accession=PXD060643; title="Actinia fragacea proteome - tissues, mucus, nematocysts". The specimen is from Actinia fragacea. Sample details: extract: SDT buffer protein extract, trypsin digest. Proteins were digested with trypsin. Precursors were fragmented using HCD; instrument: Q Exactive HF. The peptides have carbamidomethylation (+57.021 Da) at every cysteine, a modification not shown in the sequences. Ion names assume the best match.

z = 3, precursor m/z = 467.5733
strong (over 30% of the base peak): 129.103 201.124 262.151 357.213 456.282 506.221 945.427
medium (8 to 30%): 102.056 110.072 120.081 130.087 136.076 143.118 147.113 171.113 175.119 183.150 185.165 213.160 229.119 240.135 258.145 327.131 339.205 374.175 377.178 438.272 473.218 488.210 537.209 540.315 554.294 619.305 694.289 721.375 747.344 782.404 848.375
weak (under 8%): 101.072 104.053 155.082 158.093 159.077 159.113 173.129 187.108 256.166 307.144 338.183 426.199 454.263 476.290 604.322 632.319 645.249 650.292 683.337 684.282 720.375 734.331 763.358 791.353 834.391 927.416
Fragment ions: 175.119 y1; 262.151 y2; 377.178 y3; 506.221 y4; 619.305 y5; 734.331 y6; 791.353 y7; 848.375 y8; 945.427 y9; 473.218 y9++; 229.119 b2; 357.213 b3; 456.282 b4; 782.404 b8; 158.093 y1-NH3; 488.210 y4-H2O; 927.416 y9-H2O; 339.205 b3-H2O; 438.272 b4-H2O; 201.124 a2; 155.082 PG internal; 240.135 EK-H2O internal; 258.145 EK internal; 327.131 PGGD internal; 454.263 EKVP internal; 102.056 E immonium
Peptide call: VEKVPGGDIEDSR, 99%
PTMs: none; Calculated mass: 1399.6943 Da; Precursor error: +2.7 ppm; Share of listed intensity explained: 60%; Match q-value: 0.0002; Precursor neutral mass: 1399.698 Da